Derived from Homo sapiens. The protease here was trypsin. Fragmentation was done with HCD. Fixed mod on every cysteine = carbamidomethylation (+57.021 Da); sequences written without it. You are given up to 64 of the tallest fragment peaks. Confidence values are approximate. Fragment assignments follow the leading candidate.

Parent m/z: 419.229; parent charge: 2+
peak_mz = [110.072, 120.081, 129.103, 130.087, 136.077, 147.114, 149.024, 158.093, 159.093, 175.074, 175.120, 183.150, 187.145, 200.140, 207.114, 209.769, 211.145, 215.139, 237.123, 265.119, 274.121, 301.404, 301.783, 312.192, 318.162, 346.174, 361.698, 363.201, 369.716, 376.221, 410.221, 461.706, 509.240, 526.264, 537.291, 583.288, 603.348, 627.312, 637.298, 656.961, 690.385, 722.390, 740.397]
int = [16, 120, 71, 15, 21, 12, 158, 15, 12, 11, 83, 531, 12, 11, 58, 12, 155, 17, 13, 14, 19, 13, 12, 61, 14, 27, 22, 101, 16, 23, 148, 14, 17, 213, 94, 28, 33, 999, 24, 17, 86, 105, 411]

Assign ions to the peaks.
  175.120 y1
  363.201 y3
  526.264 y4
  627.312 y5
  740.397 y6
  211.145 b2
  312.192 b3
  158.093 y1-NH3
  346.174 y3-NH3
  509.240 y4-NH3
  722.390 y6-H2O
  361.698 y6-H2O(2+)
  183.150 a2
  410.221 precursor-H2O(2+)
  187.145 int. LT-CO
  215.139 int. LT
  237.123 int. TY-CO
  265.119 int. TY
  136.077 immonium Y

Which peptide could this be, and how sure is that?
PLTYSTR
Certainty: near certain, 99%